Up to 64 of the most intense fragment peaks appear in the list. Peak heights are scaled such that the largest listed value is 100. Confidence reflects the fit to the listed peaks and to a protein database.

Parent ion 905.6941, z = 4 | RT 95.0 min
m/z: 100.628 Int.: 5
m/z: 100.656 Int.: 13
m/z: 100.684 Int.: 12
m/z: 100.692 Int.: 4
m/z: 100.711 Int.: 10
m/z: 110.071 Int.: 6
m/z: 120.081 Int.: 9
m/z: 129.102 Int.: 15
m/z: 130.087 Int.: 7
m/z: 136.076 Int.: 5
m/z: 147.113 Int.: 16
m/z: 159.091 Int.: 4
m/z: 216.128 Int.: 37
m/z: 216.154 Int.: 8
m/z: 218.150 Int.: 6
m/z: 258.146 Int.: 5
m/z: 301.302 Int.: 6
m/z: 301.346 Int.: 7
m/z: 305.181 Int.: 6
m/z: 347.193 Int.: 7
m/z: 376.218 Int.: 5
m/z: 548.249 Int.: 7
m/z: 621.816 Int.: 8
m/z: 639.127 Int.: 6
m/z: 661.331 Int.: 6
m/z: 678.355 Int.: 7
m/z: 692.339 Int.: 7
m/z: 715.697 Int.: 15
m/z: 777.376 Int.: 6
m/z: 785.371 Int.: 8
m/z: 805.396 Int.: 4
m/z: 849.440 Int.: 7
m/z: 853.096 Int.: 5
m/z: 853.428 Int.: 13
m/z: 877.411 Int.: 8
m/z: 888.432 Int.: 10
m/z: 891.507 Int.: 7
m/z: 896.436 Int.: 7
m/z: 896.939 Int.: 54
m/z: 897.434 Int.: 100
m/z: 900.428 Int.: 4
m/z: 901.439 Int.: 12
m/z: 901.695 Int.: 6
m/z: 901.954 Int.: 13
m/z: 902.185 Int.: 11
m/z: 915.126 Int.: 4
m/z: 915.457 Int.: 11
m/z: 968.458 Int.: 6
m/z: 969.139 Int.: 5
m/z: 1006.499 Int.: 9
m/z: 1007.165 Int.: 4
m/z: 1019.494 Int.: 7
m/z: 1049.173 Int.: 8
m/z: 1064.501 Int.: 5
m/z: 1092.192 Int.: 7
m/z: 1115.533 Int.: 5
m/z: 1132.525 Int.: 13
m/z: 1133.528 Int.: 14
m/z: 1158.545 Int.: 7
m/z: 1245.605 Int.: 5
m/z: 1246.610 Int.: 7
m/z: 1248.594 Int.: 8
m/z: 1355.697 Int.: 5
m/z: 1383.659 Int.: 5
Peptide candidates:
- LRLSNRPAFMPSEGRMVSDINNAWGCLEQAEK, very likely
Molecular formula: C154H247N47O48S3
Monoisotopic mass: 3618.7494 Da
Precursor error: -0.6 ppm
Cleavages seen: 8 of 31
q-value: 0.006
Source protein: Alpha-actinin-1 (Actn1, Q7TPR4)
Location: 345-376
Organism: Mus musculus
Assigned peaks:
  147.113 y1 +K
  347.193 y3 +AE
  877.411 y8
  715.697 b19³⁺
  853.096 b23³⁺
  915.126 b24³⁺ +W
  968.458 b26³⁺ +GC
  1049.173 b28³⁺ +LE
  1115.533 b30³⁺ +QA
  1158.545 b31³⁺ +E
  129.102 y1-H2O
  130.087 y1-NH3
  258.146 y2-H2O
  891.507 b8-NH3
  901.439 precursor-NH3⁴⁺
  120.081 imm F
  159.091 imm W
  853.428 b23³⁺ isotope
  901.695 precursor-NH3⁴⁺ isotope
  915.457 b24³⁺ isotope
Further peaks fit a co-eluting peptide: QLADHLGFEFFEASAK, charge 2, m/z 905.44; its peaks: y2 218.150, y3 305.181, y4 376.218, b6 678.355, y10 1132.525

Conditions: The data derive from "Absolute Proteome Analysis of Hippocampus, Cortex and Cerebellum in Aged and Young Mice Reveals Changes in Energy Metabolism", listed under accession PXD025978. The origin of the sample is Mus musculus. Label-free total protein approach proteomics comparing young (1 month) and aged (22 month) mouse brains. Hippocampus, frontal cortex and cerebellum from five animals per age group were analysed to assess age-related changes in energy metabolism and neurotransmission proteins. Sample details: strain: C57BL/10J; extract: SDS lysate, MED FASP LysC and trypsin digest. Enzyme: trypsin. The instrument was Q Exactive HF, and the fragmentation method was HCD.